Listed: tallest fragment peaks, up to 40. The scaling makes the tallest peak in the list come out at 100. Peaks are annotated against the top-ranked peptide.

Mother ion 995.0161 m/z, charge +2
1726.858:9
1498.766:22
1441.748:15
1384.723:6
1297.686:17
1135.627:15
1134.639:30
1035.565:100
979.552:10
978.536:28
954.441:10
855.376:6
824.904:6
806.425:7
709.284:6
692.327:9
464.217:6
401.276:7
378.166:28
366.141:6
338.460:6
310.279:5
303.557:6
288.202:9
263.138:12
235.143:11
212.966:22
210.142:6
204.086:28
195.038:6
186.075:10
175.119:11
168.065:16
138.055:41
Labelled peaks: {"y1": 175.119, "y2": 288.202, "y8": 978.536, "y9": 1035.565, "y10": 1134.639, "y11": 1297.686, "y12": 1384.723, "y13": 1441.748, "y14": 1498.766, "y15 2+": 806.425, "y16": 1726.858, "b2": 263.138, "b3": 378.166, "b7": 692.327, "b8": 855.376, "b9": 954.441, "a2": 235.143}
Leading candidate: YVDLGGSYVGPTQNHILR - almost certain, 99%
Mods: none | Molecular formula: C89H137N25O27 | Precursor mass error: +3.1 ppm | Cleavages seen: 11 of 17 | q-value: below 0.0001 | Source protein: Amine oxidase [flavin-containing] B (MAOB, P56560) | Organism: Bos taurus | Observed mass: 1988.018 Da | Residues the ladder does not order: Y1-V2, P11-I16

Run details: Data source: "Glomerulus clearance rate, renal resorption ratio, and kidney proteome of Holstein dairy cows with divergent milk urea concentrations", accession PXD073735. Sample species: Bos taurus. Recorded for this sample: strain: German Holstein; material: kidney cortex and medulla; medium: total mixed ration, 15% crude protein. The enzyme used for digestion was trypsin. Spectra were acquired on Q Exactive HF.